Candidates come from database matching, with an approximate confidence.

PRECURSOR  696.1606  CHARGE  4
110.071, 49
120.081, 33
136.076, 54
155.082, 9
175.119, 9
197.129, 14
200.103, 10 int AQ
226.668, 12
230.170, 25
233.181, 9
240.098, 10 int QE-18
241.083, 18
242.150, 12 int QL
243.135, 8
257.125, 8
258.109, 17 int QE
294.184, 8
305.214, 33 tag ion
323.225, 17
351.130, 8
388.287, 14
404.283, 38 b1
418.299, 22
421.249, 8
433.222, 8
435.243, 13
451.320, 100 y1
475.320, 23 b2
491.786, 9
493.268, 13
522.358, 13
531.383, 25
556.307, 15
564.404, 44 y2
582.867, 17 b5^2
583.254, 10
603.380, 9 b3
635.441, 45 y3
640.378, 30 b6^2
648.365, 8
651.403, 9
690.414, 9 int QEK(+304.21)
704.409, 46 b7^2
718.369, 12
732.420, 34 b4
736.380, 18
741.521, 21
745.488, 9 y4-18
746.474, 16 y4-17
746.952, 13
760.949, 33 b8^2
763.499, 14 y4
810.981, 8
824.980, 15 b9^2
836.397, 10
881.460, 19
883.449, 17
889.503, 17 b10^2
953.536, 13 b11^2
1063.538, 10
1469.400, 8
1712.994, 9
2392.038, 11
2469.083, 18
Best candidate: (+304.21)-VAQEK(+304.21)DQLQEQLQALK(+304.21)
Est. probability: 99%
Species: Homo sapiens
Order taken from the database: none

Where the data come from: Source species: Homo sapiens. Recorded for this sample: strain: LNCaP; material: nuclear lysate. enzyme=trypsin. Peptides were fragmented with HCD and the spectra were recorded on Orbitrap Exploris 480.